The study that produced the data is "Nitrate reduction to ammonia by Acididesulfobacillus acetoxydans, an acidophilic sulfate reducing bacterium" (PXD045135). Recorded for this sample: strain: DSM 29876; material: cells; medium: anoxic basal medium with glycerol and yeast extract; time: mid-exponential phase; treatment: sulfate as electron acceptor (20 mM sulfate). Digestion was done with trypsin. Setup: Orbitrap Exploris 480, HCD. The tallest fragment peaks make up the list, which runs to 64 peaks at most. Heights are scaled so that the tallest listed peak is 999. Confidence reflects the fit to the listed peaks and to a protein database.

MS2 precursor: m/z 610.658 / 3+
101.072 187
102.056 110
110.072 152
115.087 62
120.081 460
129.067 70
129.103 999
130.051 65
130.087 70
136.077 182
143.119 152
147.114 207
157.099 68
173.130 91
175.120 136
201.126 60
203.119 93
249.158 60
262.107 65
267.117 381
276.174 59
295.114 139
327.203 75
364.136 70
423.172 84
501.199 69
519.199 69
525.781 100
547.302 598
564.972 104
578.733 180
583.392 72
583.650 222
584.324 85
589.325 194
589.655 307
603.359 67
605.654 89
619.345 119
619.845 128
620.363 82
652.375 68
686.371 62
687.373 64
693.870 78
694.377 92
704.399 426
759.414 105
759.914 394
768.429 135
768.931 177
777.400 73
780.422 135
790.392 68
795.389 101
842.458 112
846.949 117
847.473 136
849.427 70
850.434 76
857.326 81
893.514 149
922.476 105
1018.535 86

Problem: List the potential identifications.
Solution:
#1 M[Oxidation]FQGLSEKLQETFKK (confident)

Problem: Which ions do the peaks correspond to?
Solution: 101.072 [imm. Q]; 102.056 [imm. E]; 120.081 [imm. F]; 129.103 [y1-H2O+]; 130.087 [y1-NH3+]; 147.114 [y1+]; 267.117 [a2+]; 295.114 [b2+]; 423.172 [b3+]; 525.781 [b9++]; 589.325 [parent-CH4SO+++]; 589.655 [parent-CH4SO+++ iso1]; 619.345 [y10++]; 619.845 [y10++ iso1]; 652.375 [y5+]; 704.399 [y12++]; 759.414 [y13-H2O++]; 759.914 [y13-NH3++]; 768.429 [y13++]; 768.931 [y13++ iso1]; 780.422 [y6+]; 893.514 [y7+]

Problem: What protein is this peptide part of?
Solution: Signal recognition particle protein (ffh, A0A8S0XCP6), residues 1 to 15.

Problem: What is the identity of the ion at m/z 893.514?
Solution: The peak at m/z 893.514 comes from y7+, that is, the last 7 residues (LQETFKK), charge 1+.

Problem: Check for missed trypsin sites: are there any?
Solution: The chain stayed uncut after K8 and K14, which makes 2.

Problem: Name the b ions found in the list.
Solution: b2, b3 and b9.